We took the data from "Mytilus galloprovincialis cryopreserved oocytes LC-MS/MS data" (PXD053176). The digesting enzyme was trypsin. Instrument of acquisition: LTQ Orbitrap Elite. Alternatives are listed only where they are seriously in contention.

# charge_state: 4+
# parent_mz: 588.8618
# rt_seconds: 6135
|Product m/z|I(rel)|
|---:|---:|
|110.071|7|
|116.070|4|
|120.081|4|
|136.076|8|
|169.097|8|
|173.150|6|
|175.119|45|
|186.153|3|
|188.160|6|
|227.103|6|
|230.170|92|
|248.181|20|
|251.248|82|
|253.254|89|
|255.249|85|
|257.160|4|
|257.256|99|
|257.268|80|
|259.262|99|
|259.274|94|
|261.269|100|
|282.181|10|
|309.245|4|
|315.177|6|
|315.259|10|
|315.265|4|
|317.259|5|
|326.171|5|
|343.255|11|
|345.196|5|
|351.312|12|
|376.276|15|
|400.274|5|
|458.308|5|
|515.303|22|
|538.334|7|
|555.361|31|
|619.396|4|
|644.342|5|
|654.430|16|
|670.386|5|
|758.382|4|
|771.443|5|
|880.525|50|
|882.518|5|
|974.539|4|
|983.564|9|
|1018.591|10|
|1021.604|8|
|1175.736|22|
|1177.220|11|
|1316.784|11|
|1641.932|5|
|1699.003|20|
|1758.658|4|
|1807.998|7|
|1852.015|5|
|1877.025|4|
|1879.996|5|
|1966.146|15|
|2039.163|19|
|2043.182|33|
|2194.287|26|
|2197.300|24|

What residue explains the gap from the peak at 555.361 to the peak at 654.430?
Difference 99.069, in line with valine (V) (residue mass 99.068).

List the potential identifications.
1. (tmt)-LGDENK(tmt)K(tmt)PEVPALVR - confident

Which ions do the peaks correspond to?
175.119	y1
230.170	cleaved tag
257.160	y2-NH3
315.259	a1
343.255	b1
400.274	b2
458.308	y4
515.303	b3
538.334	y5-NH3
555.361	y5
619.396	y9++
644.342	b4
654.430	y6
758.382	b5
880.525	y8
1699.003	b9
1966.146	b12

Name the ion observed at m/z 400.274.
For m/z 400.274, the assignment is b2: the first 2 residues (LG), charge 1+.

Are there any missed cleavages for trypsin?
n = 1; after K6.

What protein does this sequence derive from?
C2 domain-containing protein (MGAL_10B067015, A0A8B6FZ76), residues 224 to 238; number of other genes with the same peptide: 2.